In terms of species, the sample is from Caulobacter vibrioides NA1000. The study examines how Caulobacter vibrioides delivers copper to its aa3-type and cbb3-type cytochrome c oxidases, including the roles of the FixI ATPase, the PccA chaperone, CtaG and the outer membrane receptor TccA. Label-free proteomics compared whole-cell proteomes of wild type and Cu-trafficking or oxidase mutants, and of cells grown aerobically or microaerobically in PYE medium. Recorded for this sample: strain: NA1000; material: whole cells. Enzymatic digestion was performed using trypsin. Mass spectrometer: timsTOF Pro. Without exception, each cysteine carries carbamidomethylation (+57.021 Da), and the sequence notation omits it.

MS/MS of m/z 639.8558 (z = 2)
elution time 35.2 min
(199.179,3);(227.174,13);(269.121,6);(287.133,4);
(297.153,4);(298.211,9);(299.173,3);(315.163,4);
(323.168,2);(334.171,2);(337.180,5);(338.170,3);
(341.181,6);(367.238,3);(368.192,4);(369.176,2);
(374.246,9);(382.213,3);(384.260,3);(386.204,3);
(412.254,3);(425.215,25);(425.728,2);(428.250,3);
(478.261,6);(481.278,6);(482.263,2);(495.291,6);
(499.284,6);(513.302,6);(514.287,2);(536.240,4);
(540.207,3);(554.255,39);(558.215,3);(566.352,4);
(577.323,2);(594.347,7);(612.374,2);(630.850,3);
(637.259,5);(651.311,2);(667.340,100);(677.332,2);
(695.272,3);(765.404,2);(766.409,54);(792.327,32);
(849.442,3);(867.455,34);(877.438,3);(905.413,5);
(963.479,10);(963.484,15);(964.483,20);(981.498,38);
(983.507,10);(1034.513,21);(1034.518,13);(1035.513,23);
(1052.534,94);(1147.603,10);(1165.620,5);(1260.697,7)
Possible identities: {"LLANTVIESYR": "confident"}
Modified residues: none; Chemical formula: C57H95N15O18; Monoisotopic mass: 1277.6980 Da; Mass error: -0.7 ppm; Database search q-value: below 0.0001; Source protein: Phosphoribosylformylglycinamidine synthase subunit PurS (purS, A0A0H3CCH0); Neutral mass: 1277.697 Da
Peak assignments:
(199.179,3) [a2];(227.174,13) [b2];(269.121,6) [none];(287.133,4) [internal ANT];
(297.153,4) [none];(298.211,9) [b3];(299.173,3) [internal LAN];(315.163,4) [none];
(323.168,2) [none];(334.171,2) [y5²⁺];(337.180,5) [none];(338.170,3) [none];
(341.181,6) [none];(367.238,3) [none];(368.192,4) [none];(369.176,2) [none];
(374.246,9) [none];(382.213,3) [none];(384.260,3) [a4];(386.204,3) [internal ANTV];
(412.254,3) [b4];(425.215,25) [y3];(425.728,2) [none];(428.250,3) [internal NTVI];
(478.261,6) [none];(481.278,6) [none];(482.263,2) [none];(495.291,6) [b5-H2O];
(499.284,6) [none];(513.302,6) [b5];(514.287,2) [none];(536.240,4) [y4-H2O];
(540.207,3) [none];(554.255,39) [y4];(558.215,3) [none];(566.352,4) [none];
(577.323,2) [none];(594.347,7) [none];(612.374,2) [b6];(630.850,3) [precursor-H2O²⁺];
(637.259,5) [none];(651.311,2) [none];(667.340,100) [y5];(677.332,2) [none];
(695.272,3) [none];(765.404,2) [none];(766.409,54) [y6];(792.327,32) [none];
(849.442,3) [y7-H2O];(867.455,34) [y7];(877.438,3) [none];(905.413,5) [none];
(963.479,10) [none];(963.484,15) [y8-H2O];(964.483,20) [none];(981.498,38) [y8];
(983.507,10) [none];(1034.513,21) [none];(1034.518,13) [y9-H2O];(1035.513,23) [y9-NH3];
(1052.534,94) [y9];(1147.603,10) [y10-H2O];(1165.620,5) [y10];(1260.697,7) [none]